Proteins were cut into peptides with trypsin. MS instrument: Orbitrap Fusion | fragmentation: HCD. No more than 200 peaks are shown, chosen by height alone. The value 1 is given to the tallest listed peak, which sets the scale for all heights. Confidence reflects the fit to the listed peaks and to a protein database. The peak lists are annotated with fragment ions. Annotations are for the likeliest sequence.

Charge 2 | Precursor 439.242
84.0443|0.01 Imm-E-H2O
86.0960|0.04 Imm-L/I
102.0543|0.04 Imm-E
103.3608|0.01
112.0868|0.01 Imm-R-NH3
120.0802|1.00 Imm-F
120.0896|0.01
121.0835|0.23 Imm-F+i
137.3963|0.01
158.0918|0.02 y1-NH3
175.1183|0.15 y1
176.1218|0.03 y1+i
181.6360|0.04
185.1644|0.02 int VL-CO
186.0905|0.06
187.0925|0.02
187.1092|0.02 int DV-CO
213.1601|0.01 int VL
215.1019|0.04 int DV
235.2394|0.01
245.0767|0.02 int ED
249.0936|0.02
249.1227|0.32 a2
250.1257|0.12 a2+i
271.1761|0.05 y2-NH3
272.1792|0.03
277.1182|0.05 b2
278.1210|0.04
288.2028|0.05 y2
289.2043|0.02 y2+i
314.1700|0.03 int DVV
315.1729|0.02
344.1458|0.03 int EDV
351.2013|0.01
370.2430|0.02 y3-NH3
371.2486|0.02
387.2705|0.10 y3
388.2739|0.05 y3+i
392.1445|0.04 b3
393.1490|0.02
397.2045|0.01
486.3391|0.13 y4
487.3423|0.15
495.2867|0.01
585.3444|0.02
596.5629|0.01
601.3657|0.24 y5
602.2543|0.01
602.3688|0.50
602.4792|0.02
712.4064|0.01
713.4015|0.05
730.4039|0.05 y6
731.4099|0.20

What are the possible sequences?
FEDVVLR
Match confidence: 99%

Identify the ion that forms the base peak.
That peak, m/z 120.0802, is Imm-F: the immonium ion of phenylalanine.

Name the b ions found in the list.
b2 and b3.